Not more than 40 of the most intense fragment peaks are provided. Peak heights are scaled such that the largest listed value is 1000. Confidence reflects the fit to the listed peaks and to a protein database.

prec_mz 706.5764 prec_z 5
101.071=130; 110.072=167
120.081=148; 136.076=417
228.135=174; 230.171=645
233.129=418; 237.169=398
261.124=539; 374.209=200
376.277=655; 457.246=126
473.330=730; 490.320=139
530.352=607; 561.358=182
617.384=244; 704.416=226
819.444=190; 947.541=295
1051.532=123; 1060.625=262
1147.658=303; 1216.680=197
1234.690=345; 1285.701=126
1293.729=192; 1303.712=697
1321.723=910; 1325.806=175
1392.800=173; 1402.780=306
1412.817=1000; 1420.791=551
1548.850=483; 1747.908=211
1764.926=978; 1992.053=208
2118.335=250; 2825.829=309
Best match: [+229.1629]-AK[+229.1629]C[+57.0215]ELSSSVQTDINLPYLTMDSSGPK[+229.1629] (prob. 99%)
PTMs: a TMT 6/10/11-plex tag on the N-terminus, a TMT 6/10/11-plex tag on K2, carbamidomethylation on C3 and a TMT 6/10/11-plex tag on K26
Precursor error: -0.1 ppm
Intensity explained: 82%
Bond coverage: 16 of 25
Measured neutral mass: 3527.846 Da
Order taken from the database: A1-E4, T11-D12, I13-N14, L15-L18, T19-M20
Peak identities: b(12) (1764.926) | b(8) (1321.723) | y(2) (473.330) | b(8)-H2O (1303.712) | y(1) (376.277) | cleaved tag (230.171) | y(3) (530.352) | b(9) (1420.791) | PY internal (261.124) | b(10) (1548.850) | PY-CO internal (233.129) | immonium Y (136.076) | y(2)(2+) (237.169) | b(7) (1234.690) | b(9)-H2O (1402.780) | b(6) (1147.658) | b(4) (947.541) | b(5) (1060.625) | y(4) (617.384) | y(5) (704.416) | b(12)-NH3 (1747.908) | b(14) (1992.053) | LPY internal (374.209) | b(7)-H2O (1216.680) | a(8) (1293.729) | y(6) (819.444) | VQ internal (228.135) | a(9) (1392.800) | immonium Q (101.071) | y(8) (1051.532)

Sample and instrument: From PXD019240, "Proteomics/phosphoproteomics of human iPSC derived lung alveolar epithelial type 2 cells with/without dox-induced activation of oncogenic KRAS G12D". The analysed material came from Homo sapiens. Sample conditions: strain: iPSC line with NKX2-1 GFP and SFTPC tdTomato reporters; material: iPSC-derived alveolar epithelial type 2 cells; genotype: doxycycline-inducible KRAS G12D in AAVS1; extract: whole proteome; tmt mix: doxycycline vs vehicle. Protease: trypsin. Instrument used: Q Exactive HF-X. Where isotope peaks gave a fragment's charge, it was converted to its singly charged m/z.